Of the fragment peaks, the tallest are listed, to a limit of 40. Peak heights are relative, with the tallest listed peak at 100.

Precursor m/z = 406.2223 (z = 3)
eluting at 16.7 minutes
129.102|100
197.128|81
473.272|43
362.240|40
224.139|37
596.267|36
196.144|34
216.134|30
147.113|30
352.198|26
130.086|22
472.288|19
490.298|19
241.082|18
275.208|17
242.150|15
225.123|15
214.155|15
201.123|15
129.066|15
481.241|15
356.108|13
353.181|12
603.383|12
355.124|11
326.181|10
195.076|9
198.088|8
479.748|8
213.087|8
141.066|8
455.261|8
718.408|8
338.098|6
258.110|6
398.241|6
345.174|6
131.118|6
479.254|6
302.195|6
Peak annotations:
| m/z | ion |
|---|---|
| 147.113 | y1 |
| 275.208 | y2 |
| 362.240 | y3 |
| 490.298 | y4 |
| 603.383 | y5 |
| 302.195 | y5 2+ |
| 718.408 | y6 |
| 242.150 | b2 |
| 129.102 | y1-H2O |
| 130.086 | y1-NH3 |
| 472.288 | y4-H2O |
| 473.272 | y4-NH3 |
| 479.254 | y8-H2O 2+ |
| 479.748 | y8-NH3 2+ |
| 224.139 | b2-H2O |
| 225.123 | b2-NH3 |
| 352.198 | b3-H2O |
| 353.181 | b3-NH3 |
| 481.241 | b4-H2O |
| 596.267 | b5-H2O |
| 214.155 | a2 |
| 216.134 | internal SK |
| 258.110 | internal QE |
Peptide call: QLQEDLQSKK (0.99)
Molecular formula: C51H89N15O19 | Calculated mass: 1215.6459 Da | Precursor mass error: -0.7 ppm | Share of listed intensity explained: 67%

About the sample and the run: Conditions of this sample: run type: standard. The peptide ions were fragmented by HCD. Sample: chemically synthesised peptides.